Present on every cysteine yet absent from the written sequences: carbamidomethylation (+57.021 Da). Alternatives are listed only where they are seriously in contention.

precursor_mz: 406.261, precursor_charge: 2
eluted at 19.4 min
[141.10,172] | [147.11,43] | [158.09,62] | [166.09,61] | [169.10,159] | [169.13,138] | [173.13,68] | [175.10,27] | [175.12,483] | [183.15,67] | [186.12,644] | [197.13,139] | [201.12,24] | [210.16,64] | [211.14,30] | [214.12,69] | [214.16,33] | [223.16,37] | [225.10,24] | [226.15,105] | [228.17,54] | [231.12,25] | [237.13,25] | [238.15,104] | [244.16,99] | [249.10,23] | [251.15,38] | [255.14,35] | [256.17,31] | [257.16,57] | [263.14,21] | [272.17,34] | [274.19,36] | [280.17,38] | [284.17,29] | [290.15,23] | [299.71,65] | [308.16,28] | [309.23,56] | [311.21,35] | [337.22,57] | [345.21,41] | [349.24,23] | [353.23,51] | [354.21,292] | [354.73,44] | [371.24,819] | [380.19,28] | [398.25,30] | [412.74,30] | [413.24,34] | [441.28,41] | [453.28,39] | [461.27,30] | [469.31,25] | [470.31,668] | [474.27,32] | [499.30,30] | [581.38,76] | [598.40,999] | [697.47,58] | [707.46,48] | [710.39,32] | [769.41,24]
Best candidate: NVKVPVR, probability 0.99
Matched intensity: 70%
Bonds covered: 6 of 6
Source protein: Spermidine synthase (MMYC01_209335, A0A175VSA2)
Residues: 252-258
Taxon: Madurella mycetomatis
Measured neutral mass: 810.507 Da
Labelled peaks: 158.09: y1-NH3, 169.13: int VP-CO, 175.12: y1, 186.12: a2, 197.13: int VP, 214.12: b2, 228.17: int VK, 257.16: y2-NH3, 274.19: y2, 299.71: y5++, 349.24: y6++, 353.23: y3-H2O, 354.21: y3-NH3, 371.24: y3, 441.28: b4, 453.28: y4-NH3, 470.31: y4, 581.38: y5-NH3, 598.40: y5, 697.47: y6

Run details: The sample material stems from Madurella mycetomatis. Sample details: strain: MM55; material: mycelia; treatment: iron limitation; time: 7 days; medium: iron-deplete yeast nitrogen base with glucose and glutamine, pH 6.5; extract: SDS lysate, FASP tryptic digest. The peptides result from digestion with trypsin. Spectra were acquired by HCD fragmentation; the instrument was Q Exactive.